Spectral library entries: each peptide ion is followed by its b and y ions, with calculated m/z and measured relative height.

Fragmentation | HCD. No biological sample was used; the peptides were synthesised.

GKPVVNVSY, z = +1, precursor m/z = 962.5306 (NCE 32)
186.1237   500 (b2)
269.1132   103 (y2)
283.1765   177 (b3)
382.2449   309 (b4)
481.3133   1000 (b5)
581.2930   88 (y5)
595.3562   265 (b6)
694.4246   500 (b7)
777.4141   529 (y7)
781.4567   162 (b8)

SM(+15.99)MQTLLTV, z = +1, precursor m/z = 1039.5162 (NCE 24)
219.1339   10 (y2)
235.0747   60 (b2)
332.2180   10 (y3)
366.1152   50 (b3)
494.1738   230 (b4)
546.3497   60 (y5)
595.2214   280 (b5)
674.4083   50 (y6)
708.3055   760 (b6)
805.4488   50 (y7)
821.3896   1000 (b7)
922.4373   570 (b8)

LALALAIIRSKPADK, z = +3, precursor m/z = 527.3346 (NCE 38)
147.1128   170 (y1)
185.1284   1000 (b2)
262.1397   210 (y2)
298.2125   240 (b3)
333.1768   50 (y3)
369.2496   170 (b4)
430.2296   410 (y4)
457.7745   20 (y8^2+)
482.3337   30 (b5)
514.3166   70 (y9^2+)
549.8351   220 (y10^2+)
558.3246   20 (y5)
606.3771   400 (y11^2+)
641.8957   500 (y12^2+)
645.3566   40 (y6)
698.4377   390 (y13^2+)
733.9563   210 (y14^2+)
801.4577   60 (y7)
914.5418   100 (y8)
1022.6721   10 (b10)
1027.6259   110 (y9)
1098.6630   160 (y10)
1211.7471   60 (y11)
1282.7842   30 (y12)

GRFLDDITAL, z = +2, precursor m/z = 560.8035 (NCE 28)
132.1019   470 (y1)
203.1390   770 (y2)
304.1867   140 (y3)
352.6718   80 (b6^2+)
409.2138   70 (b7^2+)
459.7376   330 (b8^2+)
474.2823   70 (b4)
495.2562   90 (b9^2+)
589.3093   190 (b5)
704.3362   970 (b6)
817.4203   790 (b7)
918.4680   1000 (b8)
989.5051   640 (b9)